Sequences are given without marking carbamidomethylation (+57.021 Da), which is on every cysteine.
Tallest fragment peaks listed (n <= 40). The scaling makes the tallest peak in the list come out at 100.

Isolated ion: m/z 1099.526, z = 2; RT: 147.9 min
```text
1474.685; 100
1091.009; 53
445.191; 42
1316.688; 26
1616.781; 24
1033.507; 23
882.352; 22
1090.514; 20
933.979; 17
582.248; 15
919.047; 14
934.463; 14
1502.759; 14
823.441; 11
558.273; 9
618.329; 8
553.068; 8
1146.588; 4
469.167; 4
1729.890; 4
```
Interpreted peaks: 618.329 [y5] | 1033.507 [y9] | 1146.588 [y10 +I] | 1316.688 [y12 +GI] | 1502.759 [y14 +AD] | 1616.781 [y15 +N] | 1729.890 [y16 +L] | 933.979 [y17^2 +H] | 469.167 [b4] | 582.248 [b5 +L] | 882.352 [b8 +NAD] | 1090.514 [p-H2O^2] | 1091.009 [p-NH3^2]
First choice: N[+0.9840]TDHLNADGIIGKDDTWGVR
Reliability: 0.80
Competing matches: none in contention
Precursor neutral mass: 2197.037 Da

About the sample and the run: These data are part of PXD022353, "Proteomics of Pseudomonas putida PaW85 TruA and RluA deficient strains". The biological material was derived from Pseudomonas putida KT2440. Sample conditions: strain: PaW85 (KT2440 isogenic); material: whole cells; genotype: truA deletion; medium: M9 glucose + casamino acids; time: mid-log phase. Protease: trypsin. Note that the instrument was LTQ Orbitrap XL.